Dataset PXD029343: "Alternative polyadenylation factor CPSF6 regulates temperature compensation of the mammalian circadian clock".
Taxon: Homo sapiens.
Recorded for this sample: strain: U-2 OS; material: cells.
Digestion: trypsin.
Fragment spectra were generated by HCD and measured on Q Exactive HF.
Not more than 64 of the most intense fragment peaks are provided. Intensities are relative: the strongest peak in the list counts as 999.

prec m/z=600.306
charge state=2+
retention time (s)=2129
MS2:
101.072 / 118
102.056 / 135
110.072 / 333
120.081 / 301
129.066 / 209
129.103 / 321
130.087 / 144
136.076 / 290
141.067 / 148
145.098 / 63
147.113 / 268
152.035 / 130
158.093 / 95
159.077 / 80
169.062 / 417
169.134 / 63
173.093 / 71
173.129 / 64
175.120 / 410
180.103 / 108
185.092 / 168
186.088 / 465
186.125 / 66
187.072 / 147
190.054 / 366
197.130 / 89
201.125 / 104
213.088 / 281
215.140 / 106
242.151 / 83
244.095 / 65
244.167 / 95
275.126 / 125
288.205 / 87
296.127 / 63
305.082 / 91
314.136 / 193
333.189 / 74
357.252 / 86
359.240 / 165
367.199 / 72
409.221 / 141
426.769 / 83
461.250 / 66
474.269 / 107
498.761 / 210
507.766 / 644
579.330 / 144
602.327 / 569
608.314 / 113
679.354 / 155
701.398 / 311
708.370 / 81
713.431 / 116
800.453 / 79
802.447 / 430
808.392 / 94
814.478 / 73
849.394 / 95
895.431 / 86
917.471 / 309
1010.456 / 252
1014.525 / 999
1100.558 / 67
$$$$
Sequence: GQPDTVQDALR, 99%
Chemical formula: C49H82N16O19 | Theoretical neutral mass: 1198.5942 Da | Intensity explained: 54% | Bonds covered: 9 of 10 | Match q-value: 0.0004 | From protein: Tyrosine-protein phosphatase non-receptor type 23 (PTPN23, Q9H3S7) | Species: Homo sapiens | Precursor neutral mass: 1198.597 Da
Fragment matches:
Q immonium	101.072
a(2)	158.093
internal-DA-28	159.077
b(2)-17	169.062
internal-TV-28	173.129
y(1)	175.120
internal-PD-28	185.092
b(2)	186.088
internal-DA	187.072
internal-TV	201.125
internal-PD	213.088
internal-QD	244.095
y(2)	288.205
internal-PDT-18	296.127
internal-PDT	314.136
y(3)	359.240
y(4)	474.269
y(9)-18^2	498.761
y(9)^2	507.766
y(5)	602.327
y(6)	701.398
y(7)	802.447
y(8)	917.471
y(9)	1014.525